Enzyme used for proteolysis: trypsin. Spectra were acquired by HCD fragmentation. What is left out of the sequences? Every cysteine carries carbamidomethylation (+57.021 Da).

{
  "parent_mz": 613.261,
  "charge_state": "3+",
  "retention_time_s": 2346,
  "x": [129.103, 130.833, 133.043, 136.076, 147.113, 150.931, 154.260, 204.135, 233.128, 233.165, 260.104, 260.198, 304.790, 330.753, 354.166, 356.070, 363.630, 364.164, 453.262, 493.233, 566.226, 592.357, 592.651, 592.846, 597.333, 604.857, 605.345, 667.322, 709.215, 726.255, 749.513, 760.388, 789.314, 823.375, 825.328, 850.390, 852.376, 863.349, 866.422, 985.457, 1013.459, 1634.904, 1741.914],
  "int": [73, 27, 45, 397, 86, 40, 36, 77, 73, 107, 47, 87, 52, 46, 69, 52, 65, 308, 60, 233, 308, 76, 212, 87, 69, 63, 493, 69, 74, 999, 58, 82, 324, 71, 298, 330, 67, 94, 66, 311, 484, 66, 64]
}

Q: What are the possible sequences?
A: LFTRDGCYVCSDCGK (prob. 99%)

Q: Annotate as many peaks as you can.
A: 129.10 is y_1-H2O, 133.04 is immonium C(cam), 136.08 is immonium Y, 147.11 is y_1, 204.14 is y_2, 233.17 is a_2, 363.63 is y_6²⁺, 364.16 is y_3, 566.23 is y_5, 726.26 is y_6, 789.31 is y_13²⁺, 825.33 is y_7, 850.39 is b_7, 985.46 is a_8, 1013.46 is b_8

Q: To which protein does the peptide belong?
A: Zinc finger protein 417 (ZNF417, Q8TAU3), residues 233 to 247 (not unique: other genes encoding it, 1).

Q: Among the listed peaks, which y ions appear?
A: y1, y2, y3, y5, y6, y7 and y13.

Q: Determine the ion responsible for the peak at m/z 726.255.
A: m/z 726.255 represents y_6, namely the last 6 residues (CSDCGK), charge 1+.

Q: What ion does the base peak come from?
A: m/z 726.255 is due to y_6, that is, the last 6 residues (CSDCGK), charge 1+.